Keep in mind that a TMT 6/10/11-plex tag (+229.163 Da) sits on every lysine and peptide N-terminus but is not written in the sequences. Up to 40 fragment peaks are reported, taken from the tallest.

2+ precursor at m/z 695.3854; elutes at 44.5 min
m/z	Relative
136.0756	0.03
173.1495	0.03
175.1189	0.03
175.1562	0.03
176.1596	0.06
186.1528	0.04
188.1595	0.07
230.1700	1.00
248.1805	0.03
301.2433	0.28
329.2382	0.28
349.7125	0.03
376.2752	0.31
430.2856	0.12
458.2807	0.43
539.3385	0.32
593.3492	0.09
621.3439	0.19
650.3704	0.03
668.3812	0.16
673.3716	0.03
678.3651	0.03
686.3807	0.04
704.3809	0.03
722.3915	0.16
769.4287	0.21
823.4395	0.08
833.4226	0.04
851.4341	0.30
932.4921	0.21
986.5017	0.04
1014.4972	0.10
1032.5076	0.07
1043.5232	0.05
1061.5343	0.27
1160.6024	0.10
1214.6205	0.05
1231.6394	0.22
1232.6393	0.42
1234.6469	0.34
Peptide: VEYTEYK
Estimated probability: 99%
Modifications: only the fixed ones; Error: -2.2 ppm; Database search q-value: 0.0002; Precursor neutral mass: 1388.756 Da
Fragment annotation: imm. Y = 136.0756, cleaved tag = 230.1700, a1 = 301.2433, b1 = 329.2382, y1 = 376.2752, a2 = 430.2856, b2 = 458.2807, y2 = 539.3385, a3 = 593.3492, b3 = 621.3439, y3-H2O = 650.3704, y3 = 668.3812, p-H2O++ = 686.3807, b4-H2O = 704.3809, b4 = 722.3915, y4 = 769.4287, a5 = 823.4395, b5-H2O = 833.4226, b5 = 851.4341, y5 = 932.4921, a6 = 986.5017, b6 = 1014.4972, y6-H2O = 1043.5232, y6 = 1061.5343

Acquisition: This sample is of Drosophila melanogaster origin. Recorded for this sample: run type: fraction series; strain: w1118; material: thorax (skeletal muscle), male; mixed conditions: age 1 week and 8 weeks; fraction: 12. The digesting enzyme was trypsin. Fragmentation was carried out by HCD, with Orbitrap Fusion as the instrument.